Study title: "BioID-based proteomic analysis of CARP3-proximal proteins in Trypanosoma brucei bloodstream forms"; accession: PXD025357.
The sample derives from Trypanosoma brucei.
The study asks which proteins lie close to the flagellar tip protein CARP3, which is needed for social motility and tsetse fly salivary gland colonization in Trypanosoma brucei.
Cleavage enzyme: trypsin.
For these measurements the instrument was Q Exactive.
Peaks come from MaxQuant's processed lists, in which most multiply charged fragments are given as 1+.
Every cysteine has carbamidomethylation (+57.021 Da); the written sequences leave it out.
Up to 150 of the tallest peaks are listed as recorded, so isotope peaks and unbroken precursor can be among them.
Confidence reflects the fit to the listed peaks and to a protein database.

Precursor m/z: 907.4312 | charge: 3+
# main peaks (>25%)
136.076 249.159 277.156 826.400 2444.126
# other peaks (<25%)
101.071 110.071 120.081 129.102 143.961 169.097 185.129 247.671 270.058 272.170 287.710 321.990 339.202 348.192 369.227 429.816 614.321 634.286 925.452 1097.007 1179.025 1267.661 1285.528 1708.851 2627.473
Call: YLAMFNDFNSHNLLDVPDSASPPR [0.90]
Modifications: none
Theoretical neutral mass: 2719.2701 Da
Backbone bonds with an ion: 6 of 23
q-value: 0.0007
Protein match: RNA-binding protein (Tb11.01.5820, Q382B5)
Order not shown by the fragments: Y1-L2, M4-V16, P17-D18, S19-S21, P23-R24
Marked peaks:
- 110.071: H immonium
- 120.081: F immonium
- 136.076: Y immonium
- 185.129: LA internal
- 249.159: a2+
- 272.170: y2+
- 277.156: b2+
- 348.192: b3+
- 369.227: y3+
- 614.321: y6+
- 826.400: y8+
- 2444.126: y22+